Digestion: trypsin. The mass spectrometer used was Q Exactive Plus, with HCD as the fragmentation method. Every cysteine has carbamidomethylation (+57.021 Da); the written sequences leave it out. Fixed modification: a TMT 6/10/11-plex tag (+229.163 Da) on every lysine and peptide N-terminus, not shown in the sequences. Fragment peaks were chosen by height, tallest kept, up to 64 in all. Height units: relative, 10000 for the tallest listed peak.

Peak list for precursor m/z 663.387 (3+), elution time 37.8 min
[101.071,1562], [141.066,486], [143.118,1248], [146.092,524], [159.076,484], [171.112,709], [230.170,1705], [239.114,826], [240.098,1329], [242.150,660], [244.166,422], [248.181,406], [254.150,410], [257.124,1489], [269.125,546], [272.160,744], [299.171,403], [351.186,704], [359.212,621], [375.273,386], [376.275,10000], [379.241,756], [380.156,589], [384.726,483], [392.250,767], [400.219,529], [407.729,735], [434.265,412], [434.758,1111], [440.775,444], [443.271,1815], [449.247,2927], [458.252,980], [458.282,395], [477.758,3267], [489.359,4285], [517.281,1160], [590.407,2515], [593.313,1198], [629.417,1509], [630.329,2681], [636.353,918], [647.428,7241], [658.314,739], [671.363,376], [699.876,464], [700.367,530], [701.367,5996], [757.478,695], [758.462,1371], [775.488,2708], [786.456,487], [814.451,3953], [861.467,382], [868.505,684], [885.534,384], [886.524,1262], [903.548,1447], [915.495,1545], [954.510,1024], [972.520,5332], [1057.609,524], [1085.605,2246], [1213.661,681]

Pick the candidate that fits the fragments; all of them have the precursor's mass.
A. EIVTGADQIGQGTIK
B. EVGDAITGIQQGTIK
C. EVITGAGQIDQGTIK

B

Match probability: 0.99
Assignments: immonium Q (101.071); internal-TG-H2O (141.066); internal-GI-CO (143.118); internal-TG (159.076); internal-GI (171.112); tag ion (230.170); internal-IQ (242.150); internal-ITG-H2O (254.150); internal-QQ (257.124); internal-ITG (272.160); internal-GIQ (299.171); b1+ (359.212); y1+ (376.275); y5-H2O++ (379.241); internal-TGIQ (400.219); y6-H2O++ (443.271); b2+ (458.282); y2+ (489.359); y3+ (590.407); y4-H2O+ (629.417); b4+ (630.329); y4+ (647.428); b5+ (701.367); y5-H2O+ (757.478); y5-NH3+ (758.462); y5+ (775.488); a6+ (786.456); b6+ (814.451); y6-H2O+ (885.534); y6-NH3+ (886.524); y6+ (903.548); b7+ (915.495); b8-H2O+ (954.510); b8+ (972.520); a9+ (1057.609); b9+ (1085.605); b10+ (1213.661)